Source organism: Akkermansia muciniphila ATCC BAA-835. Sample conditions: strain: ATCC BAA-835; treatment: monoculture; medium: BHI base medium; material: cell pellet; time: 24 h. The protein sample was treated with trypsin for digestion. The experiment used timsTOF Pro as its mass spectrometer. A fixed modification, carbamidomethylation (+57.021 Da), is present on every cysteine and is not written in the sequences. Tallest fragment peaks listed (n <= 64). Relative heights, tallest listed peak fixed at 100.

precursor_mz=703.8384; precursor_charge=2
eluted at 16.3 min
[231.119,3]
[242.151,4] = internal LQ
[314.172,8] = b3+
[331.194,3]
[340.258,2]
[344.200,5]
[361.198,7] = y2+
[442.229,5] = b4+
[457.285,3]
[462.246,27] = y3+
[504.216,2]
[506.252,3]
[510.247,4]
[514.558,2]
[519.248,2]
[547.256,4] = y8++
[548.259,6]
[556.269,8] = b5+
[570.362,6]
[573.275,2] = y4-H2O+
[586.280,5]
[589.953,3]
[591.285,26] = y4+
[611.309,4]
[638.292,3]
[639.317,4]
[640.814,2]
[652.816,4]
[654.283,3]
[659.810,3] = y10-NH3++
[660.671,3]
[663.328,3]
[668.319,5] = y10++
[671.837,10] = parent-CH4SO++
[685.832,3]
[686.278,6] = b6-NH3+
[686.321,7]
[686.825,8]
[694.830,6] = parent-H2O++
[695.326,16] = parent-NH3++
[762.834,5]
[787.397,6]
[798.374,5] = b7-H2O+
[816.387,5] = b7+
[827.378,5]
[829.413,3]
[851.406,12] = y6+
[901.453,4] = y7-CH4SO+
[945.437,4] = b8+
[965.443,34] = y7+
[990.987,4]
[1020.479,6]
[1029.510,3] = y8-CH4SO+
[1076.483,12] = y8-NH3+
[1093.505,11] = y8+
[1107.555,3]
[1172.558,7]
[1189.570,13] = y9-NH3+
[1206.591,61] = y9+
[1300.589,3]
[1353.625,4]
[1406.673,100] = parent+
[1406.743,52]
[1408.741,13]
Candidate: AELQNM(+15.99)LETWR 0.99
Chemical formula: C60H95N17O20S | Calculated monoisotopic mass: 1405.6660 Da | Error: -2.7 ppm | Share of listed intensity explained: 66% | Protein: ATPase AAA-2 domain protein (Amuc_0059, B2ULB6) | Residues: 480-490 | Residues the ladder does not order: M6-L7, W10-R11